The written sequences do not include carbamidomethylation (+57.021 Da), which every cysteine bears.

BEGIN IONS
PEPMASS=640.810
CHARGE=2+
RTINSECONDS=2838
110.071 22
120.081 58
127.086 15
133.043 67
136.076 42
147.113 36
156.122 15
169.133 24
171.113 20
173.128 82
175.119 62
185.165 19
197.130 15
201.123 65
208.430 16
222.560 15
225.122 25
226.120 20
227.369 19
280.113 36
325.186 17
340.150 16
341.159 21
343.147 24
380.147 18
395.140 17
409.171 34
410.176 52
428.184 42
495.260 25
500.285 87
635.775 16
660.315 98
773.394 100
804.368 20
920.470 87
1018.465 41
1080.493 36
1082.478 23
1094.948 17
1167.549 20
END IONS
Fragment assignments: y1 +R (175.119); y4 +PVE (500.285); y5 +C (660.315); y6 +L (773.394); y7 +F (920.470); y8 +C (1080.493); y9 +S (1167.549); b2 +LS (201.123); b3-H2O (343.147); a2 (173.128); int. PV-CO (169.133); int. PV (197.130); int. SCF (395.140); imm. F (120.081); imm. C(cam) (133.043)
Best candidate: LSCFLCPVER (prob. 99%)
PTMs: only the fixed ones
Formula: C55H89N15O16S2
Share of listed intensity explained: 57%
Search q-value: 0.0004
Protein match: Rho family-interacting cell polarization regulator 1 (RIPOR1, Q6ZS17)
Residues: 982-991
Organism: Homo sapiens
Precursor neutral mass: 1279.605 Da
Stretches of unproven order: P7-E9

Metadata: Material from Homo sapiens was analysed. Enzyme: trypsin. The measurements were made on Q Exactive HF.